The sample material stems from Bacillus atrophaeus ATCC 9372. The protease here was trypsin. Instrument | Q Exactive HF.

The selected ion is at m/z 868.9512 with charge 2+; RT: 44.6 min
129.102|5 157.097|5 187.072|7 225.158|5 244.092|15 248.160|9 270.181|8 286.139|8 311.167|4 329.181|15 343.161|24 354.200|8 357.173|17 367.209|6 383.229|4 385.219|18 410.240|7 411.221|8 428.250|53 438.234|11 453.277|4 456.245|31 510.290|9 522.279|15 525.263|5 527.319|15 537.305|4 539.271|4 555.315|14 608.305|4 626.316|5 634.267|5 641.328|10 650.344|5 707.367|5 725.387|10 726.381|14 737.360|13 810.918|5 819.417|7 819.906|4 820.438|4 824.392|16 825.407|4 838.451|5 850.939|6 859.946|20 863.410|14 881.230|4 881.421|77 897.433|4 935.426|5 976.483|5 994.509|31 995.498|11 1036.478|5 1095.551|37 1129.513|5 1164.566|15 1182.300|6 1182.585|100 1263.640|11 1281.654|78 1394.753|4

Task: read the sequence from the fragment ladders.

Since the precursor at m/z 868.9512 has charge 2+, its neutral mass is 1735.888 Da.

y ladder (C-terminus first), start = water + proton (19.018):
y2 248.160: +229.142 = maybe K + T; order not shown
y3 385.219: +137.059 = H
y4 522.279: +137.060 = H
y5 650.344: +128.065 = Q
y6 737.360: +87.016 = S
y7 824.392: +87.032 = S
y8 881.421: +57.029 = G
y9 994.509: +113.088 = L/I
y10 1095.551: +101.042 = T
y11 1182.585: +87.034 = S
y12 1281.654: +99.069 = V
y13 1394.753: +113.099 = L/I
From the last y ion up to MH+: 342.14 = an unassigned stretch

b ions in order from the N-terminus, measured from a proton (1.007):
b(n) 157.097: +156.090 = maybe R, or G + V; order not shown
b(n) 286.139: +129.042 = E
b(n) 343.161: +57.022 = G
b(n) 456.245: +113.084 = L/I
b(n) 555.315: +99.070 = V

Together the steps give [156.090 Da]EGLVSTLGSSQHH[229.142 Da], with each open stretch written as its mass. L stands for leucine or isoleucine, which have the same mass.

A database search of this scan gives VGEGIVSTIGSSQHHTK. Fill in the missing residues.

156.090: VG, 156.090 by calculation
229.142: TK, 229.143 by calculation
The peptide's calculated mass is 1735.885 Da.

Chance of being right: 99%
Interpreted peaks: 129.102 = a2; 157.097 = b2; 187.072 = internal GE; 244.092 = internal GEG; 248.160 = y2; 270.181 = internal GIV; 286.139 = b3; 343.161 = b4; 367.209 = y3-18; 385.219 = y3; 428.250 = a5; 438.234 = b5-18; 456.245 = b5; 522.279 = y4; 527.319 = a6; 537.305 = b6-18; 539.271 = y10-18^2+; 555.315 = b6; 641.328 = y12^2+; 650.344 = y5; 725.387 = b8-18; 726.381 = y14^2+; 737.360 = y6; 819.417 = y16^2+; 824.392 = y7; 859.946 = precursor-18^2+; 863.410 = y8-18; 881.421 = y8; 976.483 = y9-18; 994.509 = y9; 1095.551 = y10; 1164.566 = y11-18; 1182.585 = y11; 1263.640 = y12-18; 1281.654 = y12; 1394.753 = y13